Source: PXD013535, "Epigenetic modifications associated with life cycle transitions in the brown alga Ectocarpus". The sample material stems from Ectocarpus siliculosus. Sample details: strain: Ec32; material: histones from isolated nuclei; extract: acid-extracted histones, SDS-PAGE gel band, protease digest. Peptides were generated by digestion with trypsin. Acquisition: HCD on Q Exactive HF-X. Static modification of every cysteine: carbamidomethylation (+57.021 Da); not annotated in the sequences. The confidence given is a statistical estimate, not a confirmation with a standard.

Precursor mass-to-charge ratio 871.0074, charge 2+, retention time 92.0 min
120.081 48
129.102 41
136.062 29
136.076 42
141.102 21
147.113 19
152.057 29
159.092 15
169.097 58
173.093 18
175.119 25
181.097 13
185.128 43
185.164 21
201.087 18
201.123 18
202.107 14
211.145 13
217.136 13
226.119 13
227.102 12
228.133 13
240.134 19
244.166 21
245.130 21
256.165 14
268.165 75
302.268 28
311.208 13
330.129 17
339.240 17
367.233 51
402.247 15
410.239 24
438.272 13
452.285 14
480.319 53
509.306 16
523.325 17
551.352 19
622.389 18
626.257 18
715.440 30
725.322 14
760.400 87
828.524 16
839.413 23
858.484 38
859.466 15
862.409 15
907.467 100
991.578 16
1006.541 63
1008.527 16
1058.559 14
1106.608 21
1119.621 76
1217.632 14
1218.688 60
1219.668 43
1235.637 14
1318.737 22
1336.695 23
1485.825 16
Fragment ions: 147.11 is y1, 760.40 is y7, 907.47 is y8, 1006.54 is y9, 1119.62 is y10, 1218.69 is y11, 185.13 is b2, 256.17 is b3, 523.33 is b6, 622.39 is b7, 129.10 is y1-H2O, 240.13 is int. AAP, 268.17 is int. PAV, 367.23 is int. PAVV, 480.32 is int. PAVVL, 120.08 is F immonium, 159.09 is W immonium
Possible peptides:
1. IAAPAVVLVFPTTAGWK - confident
Formula: C85H133N19O20 | Calculated monoisotopic mass: 1739.9974 Da | Precursor error: +1.6 ppm | Bonds covered: 8 of 16 | Source protein: Insulysin isoform 1 (Esi_1103_0001, D7FHU5) | Protein's organism: Ectocarpus siliculosus | Residues whose order the peaks leave open: I1-A2, P4-V6, P11-W16